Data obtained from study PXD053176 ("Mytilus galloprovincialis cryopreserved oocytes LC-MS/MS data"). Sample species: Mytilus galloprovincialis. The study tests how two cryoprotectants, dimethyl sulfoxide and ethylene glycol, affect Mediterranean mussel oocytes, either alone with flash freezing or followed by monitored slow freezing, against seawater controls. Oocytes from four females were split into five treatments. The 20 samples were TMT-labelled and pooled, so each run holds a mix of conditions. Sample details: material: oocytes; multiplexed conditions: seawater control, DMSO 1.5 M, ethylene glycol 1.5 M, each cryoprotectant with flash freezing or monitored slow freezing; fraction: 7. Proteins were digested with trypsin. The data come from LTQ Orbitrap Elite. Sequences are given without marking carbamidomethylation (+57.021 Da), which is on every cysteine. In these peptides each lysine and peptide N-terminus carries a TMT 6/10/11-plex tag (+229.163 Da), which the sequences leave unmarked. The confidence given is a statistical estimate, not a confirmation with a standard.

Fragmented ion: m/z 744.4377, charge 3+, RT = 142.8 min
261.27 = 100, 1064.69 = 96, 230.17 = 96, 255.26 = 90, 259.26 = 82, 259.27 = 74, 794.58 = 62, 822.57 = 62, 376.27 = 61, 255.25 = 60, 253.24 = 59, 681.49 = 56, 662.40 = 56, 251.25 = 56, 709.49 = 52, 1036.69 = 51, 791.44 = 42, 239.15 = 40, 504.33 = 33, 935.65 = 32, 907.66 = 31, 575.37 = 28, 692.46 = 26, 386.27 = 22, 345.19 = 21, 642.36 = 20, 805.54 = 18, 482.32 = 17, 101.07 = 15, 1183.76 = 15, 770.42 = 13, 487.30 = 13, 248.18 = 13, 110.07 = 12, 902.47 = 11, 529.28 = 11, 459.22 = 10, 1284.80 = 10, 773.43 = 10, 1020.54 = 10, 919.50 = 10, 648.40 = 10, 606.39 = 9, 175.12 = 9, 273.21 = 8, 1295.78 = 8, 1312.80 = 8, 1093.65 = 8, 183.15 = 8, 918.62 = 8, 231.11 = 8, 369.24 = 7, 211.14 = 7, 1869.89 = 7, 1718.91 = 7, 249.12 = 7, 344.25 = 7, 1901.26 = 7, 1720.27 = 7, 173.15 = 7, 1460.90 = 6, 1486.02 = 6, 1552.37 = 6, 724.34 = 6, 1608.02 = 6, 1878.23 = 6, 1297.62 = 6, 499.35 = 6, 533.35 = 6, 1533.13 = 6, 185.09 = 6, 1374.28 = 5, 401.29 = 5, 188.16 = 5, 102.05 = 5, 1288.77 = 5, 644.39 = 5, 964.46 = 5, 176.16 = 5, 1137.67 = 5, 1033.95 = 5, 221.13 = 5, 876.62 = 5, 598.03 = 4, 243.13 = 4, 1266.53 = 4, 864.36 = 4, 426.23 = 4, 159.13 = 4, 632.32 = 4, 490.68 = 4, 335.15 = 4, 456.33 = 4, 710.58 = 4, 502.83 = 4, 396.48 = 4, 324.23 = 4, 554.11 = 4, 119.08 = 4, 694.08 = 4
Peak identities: [(1064.69, "b7"), (230.17, "whole tag"), (794.58, "a5"), (822.57, "b5"), (376.27, "y1"), (681.49, "a4"), (662.40, "y4"), (709.49, "b4"), (791.44, "y5"), (504.33, "y2"), (935.65, "b6"), (907.66, "a6"), (575.37, "y3"), (692.46, "b4-NH3"), (386.27, "b1"), (805.54, "b5-NH3"), (482.32, "b2-NH3"), (101.07, "imm Q"), (487.30, "y2-NH3"), (902.47, "y6-NH3"), (773.43, "y5-H2O"), (1020.54, "y7"), (919.50, "y6"), (606.39, "b8++"), (1295.78, "b9-NH3"), (1312.80, "b9"), (918.62, "b6-NH3"), (499.35, "b2"), (102.05, "imm E"), (644.39, "y4-H2O"), (324.23, "int. LPL")]
Hits:
1. RLPLIIEFTQESAQK (very strong)
Molecular formula: C96[13C]8H173N23[15N]2O28
Calculated monoisotopic mass: 2230.3091 Da
Cleavages seen: 13 of 14
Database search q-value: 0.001
Precursor neutral mass: 2230.291 Da